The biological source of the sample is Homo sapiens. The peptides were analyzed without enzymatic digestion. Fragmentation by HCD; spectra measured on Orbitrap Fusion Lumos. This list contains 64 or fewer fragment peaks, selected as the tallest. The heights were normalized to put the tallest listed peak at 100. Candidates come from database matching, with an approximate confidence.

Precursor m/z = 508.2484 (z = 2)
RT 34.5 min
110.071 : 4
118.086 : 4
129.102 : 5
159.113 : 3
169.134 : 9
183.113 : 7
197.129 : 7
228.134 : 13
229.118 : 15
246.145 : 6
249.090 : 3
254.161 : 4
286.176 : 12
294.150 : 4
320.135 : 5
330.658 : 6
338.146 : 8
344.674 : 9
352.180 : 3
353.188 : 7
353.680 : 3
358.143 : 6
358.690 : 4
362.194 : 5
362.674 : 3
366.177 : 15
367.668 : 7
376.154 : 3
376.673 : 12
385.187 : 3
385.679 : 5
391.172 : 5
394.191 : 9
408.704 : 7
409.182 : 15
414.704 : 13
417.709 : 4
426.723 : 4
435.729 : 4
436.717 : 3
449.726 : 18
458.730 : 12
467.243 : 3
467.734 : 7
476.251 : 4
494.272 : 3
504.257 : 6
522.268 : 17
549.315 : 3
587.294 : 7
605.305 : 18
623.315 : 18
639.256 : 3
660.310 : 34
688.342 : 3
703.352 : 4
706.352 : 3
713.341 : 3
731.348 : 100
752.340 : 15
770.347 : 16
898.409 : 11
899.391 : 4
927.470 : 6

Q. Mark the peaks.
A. 110.071 (immonium H), 118.086 (y1), 228.134 (y2-H2O), 229.118 (y2-NH3), 246.145 (y2), 286.176 (internal-AIT), 320.135 (b3-H2O), 338.146 (b3), 376.154 (y3-NH3), 376.673 (b7-H2O 2+), 385.679 (b7 2+), 391.172 (b4-H2O), 409.182 (b4), 476.251 (parent-CH4SO 2+), 494.272 (a5), 504.257 (b5-H2O), 522.268 (b5), 605.305 (b6-H2O), 623.315 (b6), 706.352 (b7-CH4SO), 752.340 (b7-H2O), 770.347 (b7), 898.409 (b8)

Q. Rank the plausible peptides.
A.
#1 EAHAITM(ox)QV [0.99]

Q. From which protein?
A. ATP-dependent DNA helicase Q1 (RECQL, P46063), residues 582 to 590.